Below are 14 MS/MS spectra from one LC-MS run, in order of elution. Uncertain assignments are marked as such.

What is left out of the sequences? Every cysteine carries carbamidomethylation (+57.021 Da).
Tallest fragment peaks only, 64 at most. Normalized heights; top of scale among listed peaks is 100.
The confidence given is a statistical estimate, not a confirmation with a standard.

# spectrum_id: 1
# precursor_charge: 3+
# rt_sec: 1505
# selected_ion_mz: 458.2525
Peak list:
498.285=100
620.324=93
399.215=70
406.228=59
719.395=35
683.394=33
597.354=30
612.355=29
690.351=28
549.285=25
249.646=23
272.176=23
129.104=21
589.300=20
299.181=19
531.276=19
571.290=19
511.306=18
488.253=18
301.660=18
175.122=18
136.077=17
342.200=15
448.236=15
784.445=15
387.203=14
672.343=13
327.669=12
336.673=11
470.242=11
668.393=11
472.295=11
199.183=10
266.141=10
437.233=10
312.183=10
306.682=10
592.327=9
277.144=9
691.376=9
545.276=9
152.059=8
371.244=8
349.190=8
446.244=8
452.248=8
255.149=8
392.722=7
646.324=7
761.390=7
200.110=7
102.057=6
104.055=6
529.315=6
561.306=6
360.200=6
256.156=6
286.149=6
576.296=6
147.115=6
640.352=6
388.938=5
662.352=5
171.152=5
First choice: RTETTTAT[Dehydrated]GTVPR 80% or RTETTTATGT[Dehydrated]VPR 10%
Fragment ions under the best match: imm(E) at 102.06 | y1 at 175.12 | y2-NH3 at 255.15 | y5-H2O^2 at 256.16 | y2 at 272.18 | b5-H2O^2 at 286.15 | y6^2 at 306.68 | b6-H2O^2 at 336.67 | y7^2 at 342.20 | y3 at 371.24 | b3 at 387.20 | y8^2 at 392.72 | parent-H2O^3 at 452.25 | b4-H2O at 470.24 | y4 at 472.30 | b4 at 488.25 | y5-H2O at 511.31 | y5 at 529.32 | y11-H2O^2 at 549.29 | a5 at 561.31 | b5-H2O at 571.29 | b5 at 589.30 | y6 at 612.36 | a6 at 662.35 | b6-H2O at 672.34 | y7 at 683.39 | b6 at 690.35 | b7 at 761.39 | y8 at 784.45

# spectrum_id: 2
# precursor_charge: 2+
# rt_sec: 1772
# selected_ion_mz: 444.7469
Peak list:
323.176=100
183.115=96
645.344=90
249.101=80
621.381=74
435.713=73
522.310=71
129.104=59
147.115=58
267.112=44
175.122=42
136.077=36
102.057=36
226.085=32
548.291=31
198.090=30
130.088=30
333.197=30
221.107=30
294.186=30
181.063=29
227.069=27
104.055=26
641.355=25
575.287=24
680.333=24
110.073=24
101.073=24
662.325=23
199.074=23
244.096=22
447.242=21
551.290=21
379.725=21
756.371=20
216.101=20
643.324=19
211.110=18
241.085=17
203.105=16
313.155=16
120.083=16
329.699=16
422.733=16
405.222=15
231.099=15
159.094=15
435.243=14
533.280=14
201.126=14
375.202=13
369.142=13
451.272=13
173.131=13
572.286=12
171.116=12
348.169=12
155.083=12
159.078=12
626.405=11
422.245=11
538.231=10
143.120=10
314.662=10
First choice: EHVAYLR with an M+1 precursor 99%
Fragment ions: a1 at 102.06 | imm(H) at 110.07 | imm(Y) at 136.08 | y1 at 175.12 | b2-H2O at 249.10 | b2 at 267.11 | b3-H2O at 348.17 | y6^2 at 379.73 | parent-H2O^2 at 435.24 | y3 at 451.27 | y4 at 522.31 | y5 at 621.38

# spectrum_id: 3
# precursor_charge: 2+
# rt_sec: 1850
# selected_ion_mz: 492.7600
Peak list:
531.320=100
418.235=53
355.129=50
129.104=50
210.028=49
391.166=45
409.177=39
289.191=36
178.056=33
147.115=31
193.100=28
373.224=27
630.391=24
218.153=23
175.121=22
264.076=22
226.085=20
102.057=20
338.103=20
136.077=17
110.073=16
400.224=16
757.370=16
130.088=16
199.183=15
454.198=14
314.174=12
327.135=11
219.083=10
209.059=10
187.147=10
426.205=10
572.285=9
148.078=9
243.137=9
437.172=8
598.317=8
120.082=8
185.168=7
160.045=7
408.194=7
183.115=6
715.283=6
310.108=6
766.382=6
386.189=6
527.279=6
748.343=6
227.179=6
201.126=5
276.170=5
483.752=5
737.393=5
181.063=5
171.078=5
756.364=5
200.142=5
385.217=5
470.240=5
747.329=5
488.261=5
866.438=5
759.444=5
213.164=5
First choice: E[Dehydrated]NEVIEAAK 85%
Fragment ions: imm(E) at 102.06 | y1-H2O at 129.10 | y1-NH3 at 130.09 | y1 at 147.12 | int(VI-CO) at 185.17 | y2-H2O at 200.14 | y2-NH3 at 201.13 | b2-NH3 at 209.06 | int(VI) at 213.16 | y2 at 218.15 | b2 at 226.09 | int(IE) at 243.14 | y3 at 289.19 | int(IEA) at 314.17 | a3 at 327.14 | b3-NH3 at 338.10 | b3 at 355.13 | y4-H2O at 400.22 | y4 at 418.24 | a4 at 426.21 | b4-NH3 at 437.17 | b4 at 454.20 | parent-H2O^2 at 483.75 | y5 at 531.32 | y6 at 630.39

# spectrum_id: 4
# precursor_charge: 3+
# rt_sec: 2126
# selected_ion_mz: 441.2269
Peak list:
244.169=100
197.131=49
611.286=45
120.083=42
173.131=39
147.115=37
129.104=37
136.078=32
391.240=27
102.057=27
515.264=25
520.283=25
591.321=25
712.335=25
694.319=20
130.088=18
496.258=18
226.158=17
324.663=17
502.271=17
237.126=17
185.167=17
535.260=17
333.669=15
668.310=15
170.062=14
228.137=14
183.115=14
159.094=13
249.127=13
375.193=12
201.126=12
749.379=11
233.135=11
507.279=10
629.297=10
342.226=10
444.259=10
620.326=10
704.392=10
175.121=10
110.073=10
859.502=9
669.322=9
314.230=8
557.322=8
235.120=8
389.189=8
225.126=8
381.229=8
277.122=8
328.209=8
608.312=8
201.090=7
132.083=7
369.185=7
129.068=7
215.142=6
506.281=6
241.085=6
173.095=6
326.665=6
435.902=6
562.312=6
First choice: ELRDDTAEFPK with an M+1 precursor 99%
Fragment ions: a1 at 102.06 | imm(F) at 120.08 | y1-H2O at 129.10 | y1-NH3 at 130.09 | y1 at 147.12 | int(TA) at 173.10 | int(AE) at 201.09 | a2 at 215.14 | b2-H2O at 225.13 | y2-H2O at 226.16 | y2 at 244.17 | b4-NH3^2 at 249.13 | int(EF) at 277.12 | b3-H2O at 381.23 | y3 at 391.24 | b4-H2O at 496.26 | y4-H2O at 502.27 | y4 at 520.28 | y5 at 591.32 | b5-H2O at 611.29 | b5 at 629.30 | b6-H2O at 712.34

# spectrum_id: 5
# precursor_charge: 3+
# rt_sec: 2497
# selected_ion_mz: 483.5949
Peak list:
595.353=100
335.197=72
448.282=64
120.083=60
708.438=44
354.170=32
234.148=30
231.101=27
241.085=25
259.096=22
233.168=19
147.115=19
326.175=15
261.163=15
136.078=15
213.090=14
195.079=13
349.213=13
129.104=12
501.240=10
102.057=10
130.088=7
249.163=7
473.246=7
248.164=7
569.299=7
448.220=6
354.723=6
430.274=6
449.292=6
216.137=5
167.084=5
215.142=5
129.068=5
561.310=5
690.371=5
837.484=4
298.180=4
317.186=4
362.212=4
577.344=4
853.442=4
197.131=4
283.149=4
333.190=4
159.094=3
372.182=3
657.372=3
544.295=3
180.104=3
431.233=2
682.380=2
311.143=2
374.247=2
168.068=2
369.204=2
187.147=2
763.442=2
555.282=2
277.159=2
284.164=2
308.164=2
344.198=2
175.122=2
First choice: MKETIYLGTYTK with an M+1 precursor 30%
Fragment ions: y1-NH3 at 130.09 | imm(Y) at 136.08 | y1 at 147.12 | y2 at 248.16 | b7-H2O^2 at 431.23 | y5 at 569.30 | y6 at 682.38

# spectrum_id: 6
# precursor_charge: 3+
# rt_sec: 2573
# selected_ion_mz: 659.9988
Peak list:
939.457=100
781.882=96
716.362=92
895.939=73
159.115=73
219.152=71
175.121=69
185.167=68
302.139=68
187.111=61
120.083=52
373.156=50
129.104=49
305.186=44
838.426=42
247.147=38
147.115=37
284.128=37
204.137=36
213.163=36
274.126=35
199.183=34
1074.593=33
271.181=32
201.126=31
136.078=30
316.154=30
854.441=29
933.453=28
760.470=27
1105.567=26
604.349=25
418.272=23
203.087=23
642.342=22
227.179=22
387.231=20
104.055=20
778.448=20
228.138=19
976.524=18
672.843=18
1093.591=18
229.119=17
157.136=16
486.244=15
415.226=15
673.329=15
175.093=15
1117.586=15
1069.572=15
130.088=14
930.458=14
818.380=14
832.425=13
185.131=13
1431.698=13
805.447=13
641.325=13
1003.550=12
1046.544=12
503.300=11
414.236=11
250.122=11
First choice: VSDLMSSSTSKGESYLTGK with an M+1 precursor 99%
Fragment ions: imm(M) at 104.06 | y1-H2O at 129.10 | y1-NH3 at 130.09 | imm(Y) at 136.08 | y1 at 147.12 | a2 at 159.12 | b2 at 187.11 | y4-NH3^2 at 201.13 | y2 at 204.14 | int(DL) at 229.12 | b3-H2O at 284.13 | b3 at 302.14 | y3 at 305.19 | int(SDL) at 316.15 | a4 at 387.23 | b4 at 415.23 | y4 at 418.27 | y13^2 at 672.84 | y14^2 at 716.36 | y15^2 at 781.88 | y16^2 at 838.43 | y8 at 854.44 | y17^2 at 895.94 | y18-H2O^2 at 930.46 | y18^2 at 939.46 | y10 at 1069.57

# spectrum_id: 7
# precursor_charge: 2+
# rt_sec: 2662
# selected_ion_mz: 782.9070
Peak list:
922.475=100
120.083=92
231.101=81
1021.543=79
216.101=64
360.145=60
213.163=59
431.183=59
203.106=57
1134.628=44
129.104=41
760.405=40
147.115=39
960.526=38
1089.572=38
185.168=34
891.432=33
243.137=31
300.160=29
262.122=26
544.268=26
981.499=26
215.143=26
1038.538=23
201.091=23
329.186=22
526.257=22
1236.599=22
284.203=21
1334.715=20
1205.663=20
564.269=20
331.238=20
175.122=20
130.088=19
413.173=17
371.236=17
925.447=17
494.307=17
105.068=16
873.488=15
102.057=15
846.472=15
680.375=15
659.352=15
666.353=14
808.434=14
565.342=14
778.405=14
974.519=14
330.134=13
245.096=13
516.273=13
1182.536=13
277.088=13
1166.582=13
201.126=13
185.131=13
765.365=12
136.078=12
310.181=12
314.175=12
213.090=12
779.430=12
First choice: LEGVQLM[Oxidation]TISN[Deamidated]NTK 50% or LEGVQLM[Oxidation]TISNN[Deamidated]TK 35%
Fragment ions under the best match: imm(E) at 102.06 | y1-H2O at 129.10 | y1-NH3 at 130.09 | y1 at 147.12 | a2 at 215.14 | b2 at 243.14 | b3 at 300.16 | y5 at 564.27 | y6-H2O at 659.35 | y7 at 778.41 | y8 at 925.45 | y9 at 1038.54 | y10 at 1166.58

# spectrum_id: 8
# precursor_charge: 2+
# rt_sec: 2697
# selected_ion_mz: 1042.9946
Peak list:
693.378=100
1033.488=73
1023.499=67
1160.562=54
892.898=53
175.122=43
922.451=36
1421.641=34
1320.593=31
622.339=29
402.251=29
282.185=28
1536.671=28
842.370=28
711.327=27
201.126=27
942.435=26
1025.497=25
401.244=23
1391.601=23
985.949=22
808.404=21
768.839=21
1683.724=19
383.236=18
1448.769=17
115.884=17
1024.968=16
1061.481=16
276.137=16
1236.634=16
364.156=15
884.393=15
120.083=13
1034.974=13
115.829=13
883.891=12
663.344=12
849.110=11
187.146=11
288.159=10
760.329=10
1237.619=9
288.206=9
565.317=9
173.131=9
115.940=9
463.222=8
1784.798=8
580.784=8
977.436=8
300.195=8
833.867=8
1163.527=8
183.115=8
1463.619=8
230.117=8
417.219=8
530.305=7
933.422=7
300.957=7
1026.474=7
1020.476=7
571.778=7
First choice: LSVTFDTCHTNDAGYNIR with an M+1 precursor 99%
Fragment ions: imm(F) at 120.08 | a2 at 173.13 | y1 at 175.12 | b2-H2O at 183.12 | b2 at 201.13 | b3-H2O at 282.19 | int(SVT) at 288.16 | y2 at 288.21 | b3 at 300.20 | int(TFD) at 364.16 | b4-H2O at 383.24 | b4 at 401.24 | y3 at 402.25 | int(VTFD) at 463.22 | b5-H2O at 530.31 | y4 at 565.32 | y10-H2O^2 at 571.78 | y10^2 at 580.78 | y5 at 622.34 | b6 at 663.34 | y6 at 693.38 | y12^2 at 711.33 | y13^2 at 768.84 | y7 at 808.40 | y14-NH3^2 at 833.87 | y14^2 at 842.37 | y15-H2O^2 at 883.89 | y15-NH3^2 at 884.39 | y15^2 at 892.90 | y8 at 922.45 | y16-H2O^2 at 933.42 | y16^2 at 942.44 | y17-NH3^2 at 977.44 | y17^2 at 985.95 | y9 at 1023.50 | parent-H2O^2 at 1033.49 | b9 at 1061.48 | y10 at 1160.56 | y11 at 1320.59 | b12 at 1391.60 | y12 at 1421.64 | y13 at 1536.67 | y15 at 1784.80

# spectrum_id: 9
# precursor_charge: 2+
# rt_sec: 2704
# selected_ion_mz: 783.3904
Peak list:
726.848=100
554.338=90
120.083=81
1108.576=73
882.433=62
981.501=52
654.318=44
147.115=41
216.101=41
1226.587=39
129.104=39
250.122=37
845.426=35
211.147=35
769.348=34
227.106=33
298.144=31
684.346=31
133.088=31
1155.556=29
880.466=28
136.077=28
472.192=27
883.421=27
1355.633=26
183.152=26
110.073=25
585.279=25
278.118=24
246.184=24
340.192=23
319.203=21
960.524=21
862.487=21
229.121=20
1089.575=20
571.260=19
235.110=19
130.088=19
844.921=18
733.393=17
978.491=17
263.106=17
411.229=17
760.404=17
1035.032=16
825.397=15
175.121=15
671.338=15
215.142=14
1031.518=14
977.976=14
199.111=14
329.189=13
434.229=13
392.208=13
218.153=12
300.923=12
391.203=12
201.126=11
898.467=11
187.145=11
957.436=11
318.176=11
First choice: not identified

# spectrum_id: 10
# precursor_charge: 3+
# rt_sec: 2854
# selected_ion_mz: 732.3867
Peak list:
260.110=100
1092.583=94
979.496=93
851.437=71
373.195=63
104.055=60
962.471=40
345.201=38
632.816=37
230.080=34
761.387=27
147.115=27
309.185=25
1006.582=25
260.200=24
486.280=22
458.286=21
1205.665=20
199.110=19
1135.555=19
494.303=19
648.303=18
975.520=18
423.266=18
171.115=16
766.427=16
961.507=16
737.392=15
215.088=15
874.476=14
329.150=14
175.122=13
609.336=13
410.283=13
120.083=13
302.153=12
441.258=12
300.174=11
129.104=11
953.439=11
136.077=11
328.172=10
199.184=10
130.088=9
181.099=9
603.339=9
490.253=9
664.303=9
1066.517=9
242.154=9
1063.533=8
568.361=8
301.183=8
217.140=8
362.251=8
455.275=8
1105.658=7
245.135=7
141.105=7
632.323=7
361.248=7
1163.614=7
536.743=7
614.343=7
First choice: PTYSSQPNNTVTNFDILKR 75%
Fragment ions: imm(F) at 120.08 | imm(Y) at 136.08 | a2 at 171.12 | y1 at 175.12 | b2-H2O at 181.10 | b2 at 199.11 | b6 at 664.30 | y13^2 at 766.43 | y8 at 1006.58 | y9 at 1105.66

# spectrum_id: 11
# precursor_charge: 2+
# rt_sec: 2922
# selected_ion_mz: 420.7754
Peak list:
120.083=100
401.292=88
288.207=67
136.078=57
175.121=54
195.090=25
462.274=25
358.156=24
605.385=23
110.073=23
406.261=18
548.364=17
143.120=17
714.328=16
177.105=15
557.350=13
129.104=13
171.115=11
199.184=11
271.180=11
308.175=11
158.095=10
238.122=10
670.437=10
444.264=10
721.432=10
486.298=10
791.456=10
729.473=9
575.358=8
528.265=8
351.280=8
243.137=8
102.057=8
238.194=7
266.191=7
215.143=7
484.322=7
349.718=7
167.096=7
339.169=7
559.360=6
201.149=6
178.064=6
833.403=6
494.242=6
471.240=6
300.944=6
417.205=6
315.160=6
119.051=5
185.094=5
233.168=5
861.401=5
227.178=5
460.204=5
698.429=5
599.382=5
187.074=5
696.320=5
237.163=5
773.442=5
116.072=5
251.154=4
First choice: unknown

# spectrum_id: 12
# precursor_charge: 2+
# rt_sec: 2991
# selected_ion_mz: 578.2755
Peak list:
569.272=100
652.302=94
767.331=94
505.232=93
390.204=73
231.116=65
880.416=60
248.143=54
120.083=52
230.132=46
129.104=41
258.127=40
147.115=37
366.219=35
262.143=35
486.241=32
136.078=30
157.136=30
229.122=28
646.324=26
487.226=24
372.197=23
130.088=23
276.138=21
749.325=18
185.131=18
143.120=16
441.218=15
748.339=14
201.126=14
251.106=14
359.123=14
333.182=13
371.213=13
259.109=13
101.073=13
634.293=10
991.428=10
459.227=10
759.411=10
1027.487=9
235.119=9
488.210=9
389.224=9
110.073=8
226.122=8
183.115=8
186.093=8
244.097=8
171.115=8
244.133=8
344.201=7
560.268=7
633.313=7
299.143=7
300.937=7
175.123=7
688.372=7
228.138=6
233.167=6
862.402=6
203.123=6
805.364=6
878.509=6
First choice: QFLDFN[Deamidated]GADK 99%
Fragment ions: a1 at 101.07 | imm(F) at 120.08 | y1-H2O at 129.10 | y1-NH3 at 130.09 | y1 at 147.12 | int(LD-CO) at 201.13 | int(LD) at 229.12 | int(N[Deamidated]GA) at 244.10 | y2-H2O at 244.13 | a2 at 248.14 | b2-H2O at 258.13 | b2-NH3 at 259.11 | y2 at 262.14 | b2 at 276.14 | y3 at 333.18 | int(N[Deamidated]GAD) at 359.12 | b3-H2O at 371.21 | b3-NH3 at 372.20 | b3 at 389.22 | y4 at 390.20 | b4-H2O at 486.24 | b4-NH3 at 487.23 | y5-NH3 at 488.21 | y5 at 505.23 | parent-H2O^2 at 569.27 | b5-H2O at 633.31 | b5-NH3 at 634.29 | y6 at 652.30 | b6-H2O at 748.34 | b6-NH3 at 749.33 | y7 at 767.33 | b7-H2O at 805.36 | y8-H2O at 862.40 | y8 at 880.42 | b9-H2O at 991.43 | y9 at 1027.49

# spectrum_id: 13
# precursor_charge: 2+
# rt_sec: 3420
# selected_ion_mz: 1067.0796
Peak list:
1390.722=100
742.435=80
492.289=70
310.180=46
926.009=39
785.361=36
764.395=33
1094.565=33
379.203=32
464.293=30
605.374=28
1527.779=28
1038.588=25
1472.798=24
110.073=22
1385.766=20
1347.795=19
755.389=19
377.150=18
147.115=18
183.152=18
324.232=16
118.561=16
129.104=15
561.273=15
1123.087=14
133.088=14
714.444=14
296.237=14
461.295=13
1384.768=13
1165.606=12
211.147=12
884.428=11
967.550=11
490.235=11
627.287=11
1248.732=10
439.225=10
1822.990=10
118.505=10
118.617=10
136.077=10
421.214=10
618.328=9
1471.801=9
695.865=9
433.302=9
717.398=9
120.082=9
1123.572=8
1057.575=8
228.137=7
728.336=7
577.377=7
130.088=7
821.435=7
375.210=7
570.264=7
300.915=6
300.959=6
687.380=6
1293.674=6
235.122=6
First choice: DFNLAVSPGETVAIVGQTGAGK with an M+2 precursor 85%
Fragment ions: imm(F) at 120.08 | y1-H2O at 129.10 | y1-NH3 at 130.09 | y1 at 147.12 | int(FNL) at 375.21 | b3 at 377.15 | b4 at 490.24 | y11-NH3^2 at 492.29 | b5 at 561.27 | y7 at 618.33 | y8 at 717.40 | b9-NH3 at 884.43 | y20-H2O^2 at 926.01 | y15 at 1384.77 | y15+i at 1385.77 | y16 at 1471.80 | y16+i at 1472.80

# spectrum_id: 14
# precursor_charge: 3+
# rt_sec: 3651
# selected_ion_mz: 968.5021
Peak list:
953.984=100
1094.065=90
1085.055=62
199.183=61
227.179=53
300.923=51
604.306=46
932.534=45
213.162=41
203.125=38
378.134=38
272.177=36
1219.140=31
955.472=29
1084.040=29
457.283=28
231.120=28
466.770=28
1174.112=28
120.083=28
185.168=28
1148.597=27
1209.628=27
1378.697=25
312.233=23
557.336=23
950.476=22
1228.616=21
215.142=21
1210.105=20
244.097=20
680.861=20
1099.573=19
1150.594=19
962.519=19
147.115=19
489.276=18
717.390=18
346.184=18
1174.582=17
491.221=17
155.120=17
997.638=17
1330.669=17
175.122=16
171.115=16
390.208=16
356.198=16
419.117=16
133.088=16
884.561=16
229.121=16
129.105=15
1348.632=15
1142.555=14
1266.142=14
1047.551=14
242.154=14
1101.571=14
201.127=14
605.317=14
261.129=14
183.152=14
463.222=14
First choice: LLFDDIP[Oxidation]YLEQAQIEHDNFAQVLR 35%
Fragment ions: imm(F) at 120.08 | y1 at 175.12 | a2 at 199.18 | b2 at 227.18 | int(FDD) at 378.13 | int(IP[Oxidation]Y) at 390.21 | b4 at 489.28 | int(LFDD) at 491.22 | b5 at 604.31 | b6 at 717.39 | y8 at 962.52 | y18-H2O^2 at 1085.06 | y18^2 at 1094.07 | y9 at 1099.57 | y19^2 at 1150.59 | y10 at 1228.62 | y22-NH3^2 at 1330.67

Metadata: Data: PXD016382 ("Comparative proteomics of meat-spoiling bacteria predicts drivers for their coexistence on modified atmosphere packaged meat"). Conditions of this sample: material: bacterial cells; medium: meat simulation medium; time: exponential growth phase. Digest: trypsin. The peptide ions were fragmented by HCD; the mass spectrometer was Q Exactive HF-X.